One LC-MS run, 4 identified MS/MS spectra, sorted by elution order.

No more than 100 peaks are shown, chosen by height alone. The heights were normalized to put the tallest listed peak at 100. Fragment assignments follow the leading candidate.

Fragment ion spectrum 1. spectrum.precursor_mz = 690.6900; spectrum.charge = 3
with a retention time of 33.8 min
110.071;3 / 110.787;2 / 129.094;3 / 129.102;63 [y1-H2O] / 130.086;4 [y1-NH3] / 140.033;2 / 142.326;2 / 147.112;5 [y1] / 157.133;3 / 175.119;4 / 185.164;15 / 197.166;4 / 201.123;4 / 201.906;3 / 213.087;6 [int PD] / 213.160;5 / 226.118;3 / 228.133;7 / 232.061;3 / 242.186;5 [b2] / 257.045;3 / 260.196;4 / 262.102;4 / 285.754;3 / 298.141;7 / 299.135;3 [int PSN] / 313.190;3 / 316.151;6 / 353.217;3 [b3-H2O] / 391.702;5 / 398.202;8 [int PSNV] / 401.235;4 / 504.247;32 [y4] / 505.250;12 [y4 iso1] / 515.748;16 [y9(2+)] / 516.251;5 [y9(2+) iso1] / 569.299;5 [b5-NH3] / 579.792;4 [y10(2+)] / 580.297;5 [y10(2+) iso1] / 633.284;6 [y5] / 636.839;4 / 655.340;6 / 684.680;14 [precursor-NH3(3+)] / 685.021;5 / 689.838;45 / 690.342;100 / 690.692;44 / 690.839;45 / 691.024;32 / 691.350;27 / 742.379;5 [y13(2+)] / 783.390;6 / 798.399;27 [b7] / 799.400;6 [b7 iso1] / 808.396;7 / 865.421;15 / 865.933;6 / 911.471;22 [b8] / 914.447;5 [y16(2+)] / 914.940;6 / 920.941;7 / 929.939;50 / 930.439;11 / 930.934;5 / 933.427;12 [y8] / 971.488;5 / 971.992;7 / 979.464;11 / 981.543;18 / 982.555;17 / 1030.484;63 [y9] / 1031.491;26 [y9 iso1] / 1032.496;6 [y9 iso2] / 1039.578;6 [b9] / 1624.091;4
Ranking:
#1 KLETNPDIKPSNVEPMEK picked at isotope +1 - 0.90
Source protein: Guanine nucleotide-binding protein-like 3 (GNL3, Q9BVP2)
Protein positions: 91-108
Protein's organism: Homo sapiens
Stretches of unproven order: K1-L2, E3-N5, P6-D7, S11-V13, P15-E17

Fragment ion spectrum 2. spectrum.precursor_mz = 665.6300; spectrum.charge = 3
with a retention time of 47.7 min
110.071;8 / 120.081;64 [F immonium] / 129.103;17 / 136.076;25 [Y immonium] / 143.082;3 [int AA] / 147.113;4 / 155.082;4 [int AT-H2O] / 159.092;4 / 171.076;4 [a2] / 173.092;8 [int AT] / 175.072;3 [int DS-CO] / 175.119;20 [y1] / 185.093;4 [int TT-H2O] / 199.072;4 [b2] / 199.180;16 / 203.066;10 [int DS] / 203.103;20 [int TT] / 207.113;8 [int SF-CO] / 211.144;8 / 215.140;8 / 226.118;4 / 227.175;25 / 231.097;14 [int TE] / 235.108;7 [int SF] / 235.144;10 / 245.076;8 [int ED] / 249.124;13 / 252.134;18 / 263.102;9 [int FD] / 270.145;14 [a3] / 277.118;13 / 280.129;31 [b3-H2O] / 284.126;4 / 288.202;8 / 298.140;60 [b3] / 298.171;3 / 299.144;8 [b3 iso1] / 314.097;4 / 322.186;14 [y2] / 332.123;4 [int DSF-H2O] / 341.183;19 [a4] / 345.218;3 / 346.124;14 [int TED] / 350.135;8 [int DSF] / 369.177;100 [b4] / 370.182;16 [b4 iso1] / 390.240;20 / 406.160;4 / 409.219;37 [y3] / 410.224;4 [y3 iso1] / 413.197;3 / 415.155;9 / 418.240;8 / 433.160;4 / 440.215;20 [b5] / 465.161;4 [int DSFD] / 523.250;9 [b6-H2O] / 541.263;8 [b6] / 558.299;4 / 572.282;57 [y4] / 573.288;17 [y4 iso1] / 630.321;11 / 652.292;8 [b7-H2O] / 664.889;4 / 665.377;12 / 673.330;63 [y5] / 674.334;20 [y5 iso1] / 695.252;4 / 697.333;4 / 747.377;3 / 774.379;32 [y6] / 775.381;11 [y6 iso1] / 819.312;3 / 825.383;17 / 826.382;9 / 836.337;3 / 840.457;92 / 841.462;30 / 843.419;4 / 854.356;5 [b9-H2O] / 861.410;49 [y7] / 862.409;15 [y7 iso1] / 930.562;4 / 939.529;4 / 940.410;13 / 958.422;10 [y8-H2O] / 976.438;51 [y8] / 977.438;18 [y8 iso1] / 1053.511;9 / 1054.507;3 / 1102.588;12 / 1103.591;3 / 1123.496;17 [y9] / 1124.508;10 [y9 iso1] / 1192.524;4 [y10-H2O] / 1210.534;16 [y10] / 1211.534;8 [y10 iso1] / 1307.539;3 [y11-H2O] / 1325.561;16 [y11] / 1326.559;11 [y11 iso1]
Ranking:
#1 [Gln->pyro-Glu]-QSVAATEDSFDSTTYSFR - 0.90
Precursor error: +7.0 ppm
Source protein: E3 ubiquitin-protein ligase ZNRF4 (ZNRF4, Q8WWF5)
Protein positions: 353-370
Protein's organism: Homo sapiens
Stretches of unproven order: Q1-S2

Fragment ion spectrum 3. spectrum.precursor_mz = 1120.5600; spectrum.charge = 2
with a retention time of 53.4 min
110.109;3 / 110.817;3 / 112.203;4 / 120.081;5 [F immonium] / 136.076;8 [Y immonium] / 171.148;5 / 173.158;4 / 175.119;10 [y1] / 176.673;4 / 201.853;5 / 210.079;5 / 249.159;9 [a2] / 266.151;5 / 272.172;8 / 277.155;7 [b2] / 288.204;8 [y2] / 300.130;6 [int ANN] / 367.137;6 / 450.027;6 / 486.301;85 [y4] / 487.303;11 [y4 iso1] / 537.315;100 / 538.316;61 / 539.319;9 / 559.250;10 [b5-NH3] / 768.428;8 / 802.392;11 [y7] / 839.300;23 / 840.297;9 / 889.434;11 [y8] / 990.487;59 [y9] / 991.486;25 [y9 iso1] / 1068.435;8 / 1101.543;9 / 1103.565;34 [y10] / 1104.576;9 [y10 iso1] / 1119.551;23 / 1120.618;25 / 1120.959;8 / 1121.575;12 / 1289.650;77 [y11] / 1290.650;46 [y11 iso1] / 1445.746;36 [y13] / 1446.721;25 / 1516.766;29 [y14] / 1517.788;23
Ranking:
#1 IYANNFAGVWITSNSDPTIR picked at isotope +1 - 0.85
Source protein: F-box only protein 11 (FBXO11, Q86XK2)
Protein positions: 520-539
Protein's organism: Homo sapiens
Stretches of unproven order: I1-Y2, A3-F6, G8-V9, N14-D16, P17-T18

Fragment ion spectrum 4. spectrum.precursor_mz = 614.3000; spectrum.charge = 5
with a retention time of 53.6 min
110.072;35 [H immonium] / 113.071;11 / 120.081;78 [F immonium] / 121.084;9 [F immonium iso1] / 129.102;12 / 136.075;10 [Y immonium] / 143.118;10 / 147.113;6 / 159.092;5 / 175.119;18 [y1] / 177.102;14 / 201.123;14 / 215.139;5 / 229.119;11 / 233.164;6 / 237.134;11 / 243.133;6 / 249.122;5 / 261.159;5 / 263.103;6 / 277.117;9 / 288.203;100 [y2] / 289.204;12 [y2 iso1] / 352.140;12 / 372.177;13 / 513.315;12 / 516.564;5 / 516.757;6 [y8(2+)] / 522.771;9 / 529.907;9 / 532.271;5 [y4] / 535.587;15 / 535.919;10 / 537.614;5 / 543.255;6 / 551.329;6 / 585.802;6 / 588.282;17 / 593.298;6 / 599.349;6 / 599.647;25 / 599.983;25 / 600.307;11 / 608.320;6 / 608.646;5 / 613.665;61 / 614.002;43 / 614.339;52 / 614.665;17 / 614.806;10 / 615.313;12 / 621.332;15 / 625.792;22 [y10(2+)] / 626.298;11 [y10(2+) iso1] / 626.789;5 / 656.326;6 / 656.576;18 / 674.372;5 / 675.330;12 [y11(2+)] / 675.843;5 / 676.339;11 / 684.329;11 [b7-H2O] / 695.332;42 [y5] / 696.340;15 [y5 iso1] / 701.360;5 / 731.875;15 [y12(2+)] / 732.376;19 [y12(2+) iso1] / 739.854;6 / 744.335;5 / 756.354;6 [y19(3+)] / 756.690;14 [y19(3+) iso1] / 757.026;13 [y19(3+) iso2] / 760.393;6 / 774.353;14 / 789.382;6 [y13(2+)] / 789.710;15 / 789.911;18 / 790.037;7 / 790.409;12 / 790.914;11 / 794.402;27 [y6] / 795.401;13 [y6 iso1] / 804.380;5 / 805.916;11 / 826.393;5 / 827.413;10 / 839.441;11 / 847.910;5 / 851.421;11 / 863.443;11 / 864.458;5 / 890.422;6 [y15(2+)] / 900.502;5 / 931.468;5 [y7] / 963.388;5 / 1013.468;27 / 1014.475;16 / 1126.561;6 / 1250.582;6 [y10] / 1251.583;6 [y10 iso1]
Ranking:
#1 [Acetyl]-AGFEAAIVHNVHSDDLVSMTHVYEDLR - 0.99
Precursor error: +4.3 ppm
Source protein: E3 ubiquitin-protein ligase ZNRF4 (ZNRF4, Q8WWF5)
Protein positions: 178-204
Protein's organism: Homo sapiens
Stretches of unproven order: A1-V8, H9-H12, S13-D14, S18-M19, E24-D25

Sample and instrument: The sample comes from Homo sapiens. Proteins were subjected to digestion with trypsin. Fragmentation was done with HCD.